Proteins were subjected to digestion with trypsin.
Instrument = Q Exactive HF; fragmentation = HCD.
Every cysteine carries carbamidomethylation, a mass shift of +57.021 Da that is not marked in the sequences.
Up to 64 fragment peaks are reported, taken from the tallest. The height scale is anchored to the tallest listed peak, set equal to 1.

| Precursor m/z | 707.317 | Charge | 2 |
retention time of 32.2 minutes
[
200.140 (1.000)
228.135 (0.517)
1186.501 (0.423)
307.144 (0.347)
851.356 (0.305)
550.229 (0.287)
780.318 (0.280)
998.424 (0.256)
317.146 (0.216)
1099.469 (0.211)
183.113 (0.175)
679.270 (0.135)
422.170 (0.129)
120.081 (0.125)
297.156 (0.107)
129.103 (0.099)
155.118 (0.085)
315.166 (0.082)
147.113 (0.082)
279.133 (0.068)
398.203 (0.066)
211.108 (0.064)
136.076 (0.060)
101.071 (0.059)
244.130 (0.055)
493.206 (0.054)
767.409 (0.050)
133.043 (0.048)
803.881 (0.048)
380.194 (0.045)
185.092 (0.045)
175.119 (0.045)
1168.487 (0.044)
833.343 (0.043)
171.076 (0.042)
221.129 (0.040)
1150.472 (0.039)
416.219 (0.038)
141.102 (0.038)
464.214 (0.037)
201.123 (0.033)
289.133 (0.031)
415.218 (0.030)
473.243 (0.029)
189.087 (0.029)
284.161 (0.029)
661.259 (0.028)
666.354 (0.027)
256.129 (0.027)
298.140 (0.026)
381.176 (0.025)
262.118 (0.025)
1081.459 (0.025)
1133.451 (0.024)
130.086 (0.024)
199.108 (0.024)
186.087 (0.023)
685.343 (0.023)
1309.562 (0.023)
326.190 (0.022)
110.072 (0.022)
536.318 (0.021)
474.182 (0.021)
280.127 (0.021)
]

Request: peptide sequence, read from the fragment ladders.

The precursor sits at m/z 707.317 with charge 2+, so the neutral mass is 1412.619 Da.

From the C-terminus, the y series, with water plus one proton (19.018) as its origin:
y1 147.113: +128.095 = K
y2 307.144: +160.031 = C(+57.02)
y3 422.170: +115.026 = D
y4 493.206: +71.036 = A
y5 550.229: +57.023 = G
y6 679.270: +129.041 = E
y7 780.318: +101.048 = T
y8 851.356: +71.038 = A
y9 998.424: +147.068 = F
y10 1099.469: +101.045 = T
y11 1186.501: +87.032 = S
From the last y ion to the whole peptide (MH+): 227.13 = a gap that could be A + R, or L/I + N, or Q + V

b series from the N-terminal end, starting value H+ (1.007):
b2 228.135: +227.128 = a gap that could be A + R, or L/I + N, or Q + V
b3 315.166: +87.031 = S

Sequence with mass gaps: <227.128>STFATEGADCK.

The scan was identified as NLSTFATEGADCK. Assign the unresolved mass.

NL accounts for the 227.128 gap (calc. 227.127).
Peptide mass: 1412.624 Da (calculated).

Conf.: 90%
Interpreted peaks:
m/z 120.081: immonium F
m/z 129.103: y1-H2O
m/z 130.086: y1-NH3
m/z 133.043: immonium C(cam)
m/z 147.113: y1
m/z 171.076: internal ST-H2O
m/z 183.113: internal LS-H2O
m/z 189.087: internal ST
m/z 200.140: a2
m/z 201.123: internal LS
m/z 211.108: b2-NH3
m/z 228.135: b2
m/z 289.133: y2-H2O
m/z 297.156: b3-H2O
m/z 298.140: b3-NH3
m/z 307.144: y2
m/z 315.166: b3
m/z 398.203: b4-H2O
m/z 422.170: y3
m/z 493.206: y4
m/z 550.229: y5
m/z 661.259: y6-H2O
m/z 679.270: y6
m/z 780.318: y7
m/z 833.343: y8-H2O
m/z 851.356: y8
m/z 998.424: y9
m/z 1081.459: y10-H2O
m/z 1099.469: y10
m/z 1168.487: y11-H2O
m/z 1186.501: y11